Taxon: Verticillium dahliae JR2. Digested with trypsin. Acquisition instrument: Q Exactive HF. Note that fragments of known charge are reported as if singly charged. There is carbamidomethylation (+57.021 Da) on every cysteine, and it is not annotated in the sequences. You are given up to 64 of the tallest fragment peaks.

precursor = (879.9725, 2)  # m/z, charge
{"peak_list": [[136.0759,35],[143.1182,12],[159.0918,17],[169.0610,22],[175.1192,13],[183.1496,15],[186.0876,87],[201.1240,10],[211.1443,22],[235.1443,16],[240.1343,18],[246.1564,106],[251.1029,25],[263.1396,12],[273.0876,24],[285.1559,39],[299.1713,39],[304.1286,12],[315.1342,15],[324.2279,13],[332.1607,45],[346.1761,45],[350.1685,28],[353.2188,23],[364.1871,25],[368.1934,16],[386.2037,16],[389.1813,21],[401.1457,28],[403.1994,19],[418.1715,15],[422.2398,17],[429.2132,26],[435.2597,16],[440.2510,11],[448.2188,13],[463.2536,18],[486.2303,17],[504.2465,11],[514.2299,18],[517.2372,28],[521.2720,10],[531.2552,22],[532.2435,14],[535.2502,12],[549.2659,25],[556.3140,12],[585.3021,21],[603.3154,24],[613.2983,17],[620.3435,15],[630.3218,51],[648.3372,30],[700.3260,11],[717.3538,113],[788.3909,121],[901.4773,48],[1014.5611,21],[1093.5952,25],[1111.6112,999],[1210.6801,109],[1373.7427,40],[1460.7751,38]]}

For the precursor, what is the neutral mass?
Taking the proton mass 1.00728 off the m/z and then multiplying by 2 gives 1757.930 Da.

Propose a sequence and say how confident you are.
GQLSYVPLIAPATSDAR - confident

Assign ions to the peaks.
136.0759 immonium Y; 169.0610 b2-NH3; 175.1192 y1; 183.1496 internal-PL-CO; 186.0876 b2; 201.1240 internal-LS; 211.1443 internal-PL; 235.1443 internal-YV-CO; 240.1343 internal-APA; 246.1564 y2; 251.1029 internal-SY; 263.1396 internal-YV; 299.1713 b3; 324.2279 internal-PLI; 332.1607 internal-SYV-H2O; 346.1761 internal-LSY-H2O; 350.1685 internal-SYV; 353.2188 internal-IAPA; 364.1871 internal-LSY; 368.1934 b4-H2O; 386.2037 b4; 448.2188 y4; 463.2536 internal-LSYV; 521.2720 a5; 531.2552 b5-H2O; 532.2435 b5-NH3; 549.2659 b5; 556.3140 y11^2; 620.3435 a6; 630.3218 b6-H2O; 648.3372 b6; 700.3260 y7-NH3; 717.3538 y7; 788.3909 y8; 901.4773 y9; 1014.5611 y10; 1093.5952 y11-H2O; 1111.6112 y11; 1210.6801 b12; 1373.7427 y13; 1460.7751 y14

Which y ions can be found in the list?
y1, y2, y4, y7, y8, y9, y10, y11, y13 and y14.

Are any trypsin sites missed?
Missed cleavages: none.

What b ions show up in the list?
b2, b3, b4, b5, b6 and b12.